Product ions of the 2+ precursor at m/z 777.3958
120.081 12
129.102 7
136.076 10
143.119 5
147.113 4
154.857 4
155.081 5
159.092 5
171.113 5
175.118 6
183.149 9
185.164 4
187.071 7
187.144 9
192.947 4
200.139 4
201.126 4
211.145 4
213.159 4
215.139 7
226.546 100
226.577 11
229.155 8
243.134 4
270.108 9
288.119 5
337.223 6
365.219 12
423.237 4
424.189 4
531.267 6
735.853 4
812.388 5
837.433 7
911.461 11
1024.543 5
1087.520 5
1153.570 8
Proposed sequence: GETLEIVFENFQK
Estimated confidence: 99%
Precursor mass error: -0.2 ppm | Backbone bonds with an ion: 7 of 12 | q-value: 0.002 | Source protein: Amidohydrolase (CBS1_01165, A0ABX5QUK1) | Position in protein: 245-257 | Taxon: Fervidobacterium changbaicum | Observed mass: 1552.777 Da | Order taken from the database: G1-E2, F8-Q12
Peak annotations: 120.081 = F immonium, 129.102 = y1-H2O, 147.113 = y1, 187.071 = b2, 270.108 = b3-H2O, 288.119 = b3, 812.388 = y6, 911.461 = y7, 1024.543 = y8, 1153.570 = y9

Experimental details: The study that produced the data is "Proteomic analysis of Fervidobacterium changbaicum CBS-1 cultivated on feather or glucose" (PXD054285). The analysed material came from Fervidobacterium changbaicum. Sample conditions: strain: CBS-1; genome: CP026721. The protein sample was treated with trypsin for digestion. Spectra were acquired on Orbitrap Exploris 480.